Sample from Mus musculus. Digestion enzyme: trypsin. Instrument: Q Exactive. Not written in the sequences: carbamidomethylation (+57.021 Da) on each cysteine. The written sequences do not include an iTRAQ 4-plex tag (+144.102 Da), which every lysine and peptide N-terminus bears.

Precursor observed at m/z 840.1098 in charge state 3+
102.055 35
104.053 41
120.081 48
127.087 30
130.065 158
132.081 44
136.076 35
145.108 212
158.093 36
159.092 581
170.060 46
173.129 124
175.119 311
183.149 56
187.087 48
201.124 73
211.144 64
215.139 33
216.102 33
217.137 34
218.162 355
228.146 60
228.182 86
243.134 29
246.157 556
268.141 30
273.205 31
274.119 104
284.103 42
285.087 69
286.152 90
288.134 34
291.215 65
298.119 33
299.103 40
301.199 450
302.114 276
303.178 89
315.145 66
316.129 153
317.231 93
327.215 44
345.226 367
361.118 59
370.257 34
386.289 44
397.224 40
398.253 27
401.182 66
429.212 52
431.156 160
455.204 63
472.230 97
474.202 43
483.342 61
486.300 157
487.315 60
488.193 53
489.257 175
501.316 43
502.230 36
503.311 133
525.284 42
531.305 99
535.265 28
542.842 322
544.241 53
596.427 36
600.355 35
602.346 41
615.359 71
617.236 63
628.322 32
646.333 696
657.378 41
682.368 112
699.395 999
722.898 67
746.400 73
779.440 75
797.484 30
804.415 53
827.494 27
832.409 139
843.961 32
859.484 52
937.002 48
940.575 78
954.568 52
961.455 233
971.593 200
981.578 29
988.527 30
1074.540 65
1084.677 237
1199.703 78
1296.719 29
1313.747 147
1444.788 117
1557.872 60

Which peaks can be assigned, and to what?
[(175.119, "y1"), (303.178, "y2"), (489.257, "y3"), (602.346, "y4"), (699.395, "y5"), (971.593, "y6"), (486.300, "y6^2"), (1084.677, "y7"), (542.842, "y7^2"), (1199.703, "y8"), (600.355, "y8^2"), (1313.747, "y9"), (657.378, "y9^2"), (1444.788, "y10"), (722.898, "y10^2"), (1557.872, "y11"), (779.440, "y11^2"), (843.961, "y12^2"), (937.002, "y13^2"), (246.157, "b1"), (345.226, "b2"), (531.305, "b3"), (646.333, "b4"), (832.409, "b5"), (961.455, "b6"), (1074.540, "b7"), (158.093, "y1-NH3"), (286.152, "y2-NH3"), (472.230, "y3-NH3"), (682.368, "y5-NH3"), (954.568, "y6-NH3"), (1296.719, "y9-NH3"), (327.215, "b2-H2O"), (628.322, "b4-H2O"), (218.162, "a1"), (317.231, "a2"), (503.311, "a3"), (804.415, "a5"), (183.149, "internal-PI-CO"), (211.144, "internal-PI"), (215.139, "internal-EL-CO"), (243.134, "internal-EL"), (274.119, "internal-WD-CO"), (288.134, "internal-WE-CO"), (298.119, "internal-WE-H2O"), (302.114, "internal-WD"), (315.145, "internal-WQ"), (316.129, "internal-WE"), (361.118, "internal-MND"), (370.257, "internal-KP"), (386.289, "internal-IK"), (397.224, "internal-PIW"), (401.182, "internal-VWD"), (429.212, "internal-WEL"), (431.156, "internal-DWE"), (474.202, "internal-LMND"), (483.342, "internal-IKP"), (488.193, "internal-WDW"), (501.316, "internal-DIK"), (525.284, "internal-PIWQ"), (544.241, "internal-DWEL"), (596.427, "internal-IKPI"), (615.359, "internal-NDIK"), (617.236, "internal-WDWE"), (102.055, "imm. E"), (104.053, "imm. M"), (159.092, "imm. W"), (145.108, "tag ion")]

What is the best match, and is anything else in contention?
#1 TVWDWELMNDIKPIWQR (high, 99%)

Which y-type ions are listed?
y1, y2, y3, y4, y5, y6, y7, y8, y9, y10, y11, y12 and y13.